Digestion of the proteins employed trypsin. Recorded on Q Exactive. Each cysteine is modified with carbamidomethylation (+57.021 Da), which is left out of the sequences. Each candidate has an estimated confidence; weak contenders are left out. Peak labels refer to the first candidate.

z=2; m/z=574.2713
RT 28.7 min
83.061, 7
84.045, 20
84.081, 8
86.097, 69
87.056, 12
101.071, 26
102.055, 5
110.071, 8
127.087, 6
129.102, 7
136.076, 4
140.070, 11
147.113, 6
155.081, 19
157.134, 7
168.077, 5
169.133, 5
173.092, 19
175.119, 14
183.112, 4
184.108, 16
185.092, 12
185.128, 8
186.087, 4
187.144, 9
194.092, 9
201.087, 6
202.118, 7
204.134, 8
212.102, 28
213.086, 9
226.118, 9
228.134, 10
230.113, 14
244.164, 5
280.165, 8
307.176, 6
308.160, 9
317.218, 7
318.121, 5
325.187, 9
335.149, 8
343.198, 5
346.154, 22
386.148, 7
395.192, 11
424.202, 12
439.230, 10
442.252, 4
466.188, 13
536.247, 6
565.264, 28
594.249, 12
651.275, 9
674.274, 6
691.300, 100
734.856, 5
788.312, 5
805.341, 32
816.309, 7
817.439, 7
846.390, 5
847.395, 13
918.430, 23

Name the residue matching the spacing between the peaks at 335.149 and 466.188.
The residue mass of methionine (M) is 131.040, which matches the gap of 131.039.

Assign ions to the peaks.
  175.119 y1+ +R
  335.149 y2+ +C
  466.188 y3+ +M
  594.249 y4+ +Q
  691.300 y5+ +P
  346.154 y5++
  805.341 y6+ +N
  918.430 y7+ +L
  230.113 b2+ +QT
  343.198 b3+ +L
  318.121 y2-NH3+
  674.274 y5-NH3+
  788.312 y6-NH3+
  212.102 b2-H2O+
  213.086 b2-NH3+
  325.187 b3-H2O+
  439.230 b4-H2O+
  101.071 a1+
  202.118 a2+
  565.264 p-H2O++
  226.118 internal PQ
  228.134 internal LN
  84.045 imm(Q-NH3)
  86.097 imm(L/I)
  87.056 imm(N)

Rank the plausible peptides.
QTLNPQMCR
Confidence: 99%

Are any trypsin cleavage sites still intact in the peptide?
Zero missed sites.

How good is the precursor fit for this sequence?
m/z calculated: 574.2710. Resulting error: +0.6 ppm.